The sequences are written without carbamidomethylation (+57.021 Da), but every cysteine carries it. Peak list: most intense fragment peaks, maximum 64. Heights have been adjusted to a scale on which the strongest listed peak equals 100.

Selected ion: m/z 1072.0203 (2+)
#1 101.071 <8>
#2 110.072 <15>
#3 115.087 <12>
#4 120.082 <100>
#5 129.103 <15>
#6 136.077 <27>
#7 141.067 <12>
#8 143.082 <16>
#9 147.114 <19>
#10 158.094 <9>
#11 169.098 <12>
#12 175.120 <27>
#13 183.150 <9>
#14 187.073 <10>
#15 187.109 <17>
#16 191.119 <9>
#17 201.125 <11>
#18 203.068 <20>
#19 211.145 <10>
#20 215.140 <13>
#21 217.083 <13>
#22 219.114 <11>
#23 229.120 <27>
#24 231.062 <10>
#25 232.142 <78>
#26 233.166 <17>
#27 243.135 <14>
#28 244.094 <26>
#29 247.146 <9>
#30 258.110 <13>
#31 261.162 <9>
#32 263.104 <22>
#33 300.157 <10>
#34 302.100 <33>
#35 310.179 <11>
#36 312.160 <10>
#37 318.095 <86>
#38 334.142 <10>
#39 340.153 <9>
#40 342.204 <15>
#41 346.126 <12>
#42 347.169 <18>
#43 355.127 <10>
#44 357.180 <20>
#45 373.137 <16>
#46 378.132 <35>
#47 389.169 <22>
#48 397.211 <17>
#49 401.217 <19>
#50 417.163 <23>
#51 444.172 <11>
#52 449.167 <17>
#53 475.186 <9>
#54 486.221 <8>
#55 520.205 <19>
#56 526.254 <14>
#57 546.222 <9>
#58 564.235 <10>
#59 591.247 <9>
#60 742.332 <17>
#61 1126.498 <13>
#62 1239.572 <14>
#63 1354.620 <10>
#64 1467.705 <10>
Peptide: AAFDDAIVELDQLSEESYK
Conf.: very likely, 90%
Competing matches: nothing close
Modifications: none
Calculated mass: 2142.0005 Da
Precursor error: +11.9 ppm
Backbone bonds with an ion: 8 of 18
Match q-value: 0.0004
Protein match: 14-3-3 protein epsilon (CSKR_111841, A0A8T1MKP5)
Neutral mass: 2142.026 Da
Stretches of unproven order: F3-D5, I7-L13, S14-E15
Labelled peaks: 147.114 (y1); 310.179 (y2); 397.211 (y3); 526.254 (y4); 742.332 (y6); 143.082 (b2); 520.205 (b5); 591.247 (b6); 129.103 (y1-H2O); 115.087 (a2); 300.157 (DAI internal); 302.100 (DDA internal); 334.142 (AFD internal); 342.204 (IVE internal); 346.126 (SEE internal); 357.180 (LDQ internal); 378.132 (FDD internal); 449.167 (AFDD internal); 486.221 (ELDQ internal); 101.071 (imm. Q); 120.082 (imm. F); 136.077 (imm. Y)

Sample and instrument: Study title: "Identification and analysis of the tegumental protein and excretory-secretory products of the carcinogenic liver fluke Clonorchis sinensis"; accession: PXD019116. Species in the dataset: Rattus norvegicus and Clonorchis sinensis. Recorded for this sample: time: adult stage. Protease: trypsin. Note that the instrument was LTQ Orbitrap Elite.